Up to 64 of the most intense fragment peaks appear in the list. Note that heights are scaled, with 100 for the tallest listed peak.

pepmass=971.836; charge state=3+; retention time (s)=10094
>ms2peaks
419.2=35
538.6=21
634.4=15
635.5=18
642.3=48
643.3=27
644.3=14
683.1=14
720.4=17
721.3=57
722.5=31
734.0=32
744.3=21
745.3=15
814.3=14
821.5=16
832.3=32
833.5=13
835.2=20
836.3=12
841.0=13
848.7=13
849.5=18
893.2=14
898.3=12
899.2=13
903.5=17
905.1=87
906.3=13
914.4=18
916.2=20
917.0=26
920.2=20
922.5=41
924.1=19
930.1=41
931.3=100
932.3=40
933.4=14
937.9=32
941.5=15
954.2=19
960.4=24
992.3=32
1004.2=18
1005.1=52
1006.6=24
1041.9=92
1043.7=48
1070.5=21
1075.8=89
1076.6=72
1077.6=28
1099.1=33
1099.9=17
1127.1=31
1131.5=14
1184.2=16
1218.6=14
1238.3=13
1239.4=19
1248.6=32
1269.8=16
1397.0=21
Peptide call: [TMT6plex]-DGQLTPVEVVQAC[Carbamidomethyl]SLVGVGIDQPTAM (confidence 60%)
Neutral mass: 2912.486 Da
Explained peaks: [(419.2, "y4"), (744.3, "b5"), (814.3, "y8-H2O or b13²⁺"), (832.3, "y8"), (905.1, "b15-H2O²⁺"), (914.4, "y9-NH3 or b15²⁺"), (931.3, "y9"), (932.3, "y9 iso1"), (992.3, "b17²⁺"), (1041.9, "b18²⁺"), (1070.5, "y11-NH3 or b19²⁺"), (1127.1, "b20²⁺"), (1184.2, "b21²⁺"), (1248.6, "b22²⁺")]

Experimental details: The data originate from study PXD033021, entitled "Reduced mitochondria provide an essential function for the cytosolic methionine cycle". Species sampled: Paratrimastix pyriformis. Experimental condition: material: cells; tmt channels: differential centrifugation subcellular fractions (LOPIT). Proteolysis was carried out with trypsin. Recorded with CID fragmentation (instrument: Orbitrap Fusion). Expect fragment mass errors of up to 0.5 m/z.